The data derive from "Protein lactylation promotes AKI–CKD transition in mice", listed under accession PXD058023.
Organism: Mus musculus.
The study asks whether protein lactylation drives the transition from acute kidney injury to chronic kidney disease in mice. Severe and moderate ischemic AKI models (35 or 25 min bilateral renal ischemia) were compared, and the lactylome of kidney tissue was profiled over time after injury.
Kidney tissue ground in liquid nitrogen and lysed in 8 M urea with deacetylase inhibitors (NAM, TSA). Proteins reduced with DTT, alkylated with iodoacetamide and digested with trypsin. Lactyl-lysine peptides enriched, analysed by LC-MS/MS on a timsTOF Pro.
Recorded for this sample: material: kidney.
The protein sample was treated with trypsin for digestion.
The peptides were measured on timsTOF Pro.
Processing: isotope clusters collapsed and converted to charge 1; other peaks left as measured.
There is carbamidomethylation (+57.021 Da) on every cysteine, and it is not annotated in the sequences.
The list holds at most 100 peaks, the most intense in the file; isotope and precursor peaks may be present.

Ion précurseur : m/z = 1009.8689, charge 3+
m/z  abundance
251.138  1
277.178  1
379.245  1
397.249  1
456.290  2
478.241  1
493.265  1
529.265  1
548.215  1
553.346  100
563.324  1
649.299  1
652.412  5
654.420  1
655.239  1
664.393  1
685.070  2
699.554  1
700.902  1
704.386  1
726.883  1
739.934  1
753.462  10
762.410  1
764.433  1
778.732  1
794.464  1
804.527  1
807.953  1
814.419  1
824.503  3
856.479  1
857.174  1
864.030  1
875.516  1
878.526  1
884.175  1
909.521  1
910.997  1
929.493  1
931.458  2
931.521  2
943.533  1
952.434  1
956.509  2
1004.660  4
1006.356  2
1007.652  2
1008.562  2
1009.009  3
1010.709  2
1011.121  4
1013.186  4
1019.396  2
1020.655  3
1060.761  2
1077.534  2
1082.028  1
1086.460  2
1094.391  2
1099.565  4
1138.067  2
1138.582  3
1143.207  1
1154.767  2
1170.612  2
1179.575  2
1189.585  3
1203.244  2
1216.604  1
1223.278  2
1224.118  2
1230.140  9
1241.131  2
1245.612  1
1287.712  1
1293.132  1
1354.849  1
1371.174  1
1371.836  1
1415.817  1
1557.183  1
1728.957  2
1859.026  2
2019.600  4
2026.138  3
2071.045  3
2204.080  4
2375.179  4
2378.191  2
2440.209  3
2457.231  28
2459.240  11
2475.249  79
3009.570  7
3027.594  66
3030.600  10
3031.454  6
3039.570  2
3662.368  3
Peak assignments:
* 456.290 = y4
* 553.346 = y5
* 277.178 = y5^2+
* 652.412 = y6
* 753.462 = y7
* 824.503 = y8
* 1099.565 = y10
* 1170.612 = y11
* 814.419 = y15^2+
* 762.410 = b6
* 700.902 = b11^2+
* 807.953 = b13^2+
* 1728.957 = b14
* 929.493 = b15^2+
* 2204.080 = b18
* 1138.067 = b19^2+
* 2475.249 = b21
* 856.479 = b14-NH3^2+
* 956.509 = b16-NH3^2+
* 1179.575 = b20-H2O^2+
* 2457.231 = b21-H2O
* 3027.594 = prec
Top candidate: VTLEYRPVIDK[hydroxyisobutyryl]TLNEADCATVPPAIR
Estimated confidence: outside chance, 35%
Competing matches: none in contention
Precursor neutral mass: 3026.585 Da